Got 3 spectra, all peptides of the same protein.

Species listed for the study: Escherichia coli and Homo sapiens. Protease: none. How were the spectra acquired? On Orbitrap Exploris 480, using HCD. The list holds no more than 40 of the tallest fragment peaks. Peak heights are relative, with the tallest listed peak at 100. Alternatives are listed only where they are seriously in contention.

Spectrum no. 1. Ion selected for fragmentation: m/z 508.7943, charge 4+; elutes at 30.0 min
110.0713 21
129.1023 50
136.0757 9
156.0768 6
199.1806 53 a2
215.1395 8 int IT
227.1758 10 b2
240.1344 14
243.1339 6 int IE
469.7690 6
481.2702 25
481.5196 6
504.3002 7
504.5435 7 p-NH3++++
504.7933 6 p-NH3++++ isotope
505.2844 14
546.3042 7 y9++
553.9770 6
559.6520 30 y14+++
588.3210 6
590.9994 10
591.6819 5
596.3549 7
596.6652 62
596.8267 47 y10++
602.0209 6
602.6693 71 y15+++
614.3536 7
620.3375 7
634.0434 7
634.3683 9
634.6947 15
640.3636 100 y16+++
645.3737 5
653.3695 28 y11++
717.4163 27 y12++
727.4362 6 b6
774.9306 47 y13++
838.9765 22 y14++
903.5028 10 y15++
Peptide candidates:
#1 IIEKDKITTRTLKARMD, very high

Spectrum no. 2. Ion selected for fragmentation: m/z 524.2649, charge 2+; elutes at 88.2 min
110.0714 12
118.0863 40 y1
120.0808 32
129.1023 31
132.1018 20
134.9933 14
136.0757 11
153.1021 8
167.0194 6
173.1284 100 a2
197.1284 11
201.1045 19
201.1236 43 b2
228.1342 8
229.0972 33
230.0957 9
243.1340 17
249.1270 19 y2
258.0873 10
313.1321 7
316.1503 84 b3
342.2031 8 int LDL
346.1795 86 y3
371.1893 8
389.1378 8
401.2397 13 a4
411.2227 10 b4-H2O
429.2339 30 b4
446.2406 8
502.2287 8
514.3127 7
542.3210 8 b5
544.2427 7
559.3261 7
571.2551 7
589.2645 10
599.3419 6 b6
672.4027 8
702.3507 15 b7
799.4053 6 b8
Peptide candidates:
#1 SLDLIGCPMV, very high

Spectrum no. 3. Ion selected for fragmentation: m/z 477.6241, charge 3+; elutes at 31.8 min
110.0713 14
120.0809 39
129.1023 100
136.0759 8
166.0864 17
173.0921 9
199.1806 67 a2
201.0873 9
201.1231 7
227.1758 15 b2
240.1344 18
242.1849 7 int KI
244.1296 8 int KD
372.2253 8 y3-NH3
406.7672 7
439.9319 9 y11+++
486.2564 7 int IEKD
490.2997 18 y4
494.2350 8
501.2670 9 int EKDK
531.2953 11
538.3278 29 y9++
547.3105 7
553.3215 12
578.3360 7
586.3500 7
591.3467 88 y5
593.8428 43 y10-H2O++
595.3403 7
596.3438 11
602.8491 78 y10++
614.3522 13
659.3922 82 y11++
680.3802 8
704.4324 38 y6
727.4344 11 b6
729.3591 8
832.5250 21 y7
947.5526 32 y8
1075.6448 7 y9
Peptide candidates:
#1 IIEKDKITTRTL, very high

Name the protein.
Proteasome subunit beta type-3 (PSMB3, P49720, Homo sapiens).

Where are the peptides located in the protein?
SLDLIGCPMV (123-132), IIEKDKITTRTL (189-200), IIEKDKITTRTLKARMD (189-205).

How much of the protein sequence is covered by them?
Coverage = 27/205 residues = 13%.